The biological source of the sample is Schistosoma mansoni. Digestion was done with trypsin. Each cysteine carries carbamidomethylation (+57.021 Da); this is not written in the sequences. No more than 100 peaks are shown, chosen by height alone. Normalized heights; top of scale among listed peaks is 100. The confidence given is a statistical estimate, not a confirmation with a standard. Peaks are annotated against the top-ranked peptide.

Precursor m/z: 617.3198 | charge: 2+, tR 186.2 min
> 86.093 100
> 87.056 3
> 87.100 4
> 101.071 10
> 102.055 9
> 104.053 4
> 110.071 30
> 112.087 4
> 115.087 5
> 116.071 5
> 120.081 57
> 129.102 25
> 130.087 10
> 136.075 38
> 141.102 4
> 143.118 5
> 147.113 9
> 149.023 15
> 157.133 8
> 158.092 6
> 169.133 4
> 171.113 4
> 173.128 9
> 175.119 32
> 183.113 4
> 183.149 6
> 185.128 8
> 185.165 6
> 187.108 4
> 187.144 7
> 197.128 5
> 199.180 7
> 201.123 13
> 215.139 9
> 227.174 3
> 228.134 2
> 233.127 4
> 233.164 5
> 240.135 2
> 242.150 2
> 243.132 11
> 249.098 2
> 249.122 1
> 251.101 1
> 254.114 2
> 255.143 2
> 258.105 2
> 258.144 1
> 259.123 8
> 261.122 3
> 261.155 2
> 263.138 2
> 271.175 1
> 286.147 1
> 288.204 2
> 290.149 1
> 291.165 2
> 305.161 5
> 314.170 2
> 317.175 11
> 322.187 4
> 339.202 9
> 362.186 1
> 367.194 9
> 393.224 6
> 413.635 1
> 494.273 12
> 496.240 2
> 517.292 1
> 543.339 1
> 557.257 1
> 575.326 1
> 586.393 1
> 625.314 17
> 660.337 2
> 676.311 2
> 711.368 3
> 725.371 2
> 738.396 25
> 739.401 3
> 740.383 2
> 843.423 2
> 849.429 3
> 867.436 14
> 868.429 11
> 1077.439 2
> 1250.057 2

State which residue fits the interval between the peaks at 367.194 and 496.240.
The residue matching the gap of 129.046 is glutamate (E), residue mass 129.043.

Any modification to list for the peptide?
The answer is yes: cyclisation to pyroglutamate on the N-terminus.

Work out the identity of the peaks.
175.119: y1 | 322.187: y2 | 393.224: y3 | 494.273: y4 | 625.314: y5 | 738.396: y6 | 867.436: y7 | 254.114: b3 | 367.194: b4 | 496.240: b5 | 158.092: y1-17 | 305.161: y2-17 | 849.429: y7-18 | 339.202: a4 | 314.170: internal-ALE | 101.071: Imm-Q | 102.055: Imm-E | 104.053: Imm-M | 112.087: Imm-R-17 | 120.081: Imm-F | 739.401: y6+i

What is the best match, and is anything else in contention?
[Gln->pyro-Glu]-QAALELMTAFR
Estimated probability: 99%
Competing matches: -

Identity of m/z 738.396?
At m/z 738.396: y6, corresponding to the last 6 residues (LMTAFR), charge 1+.

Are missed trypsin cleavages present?
None were missed.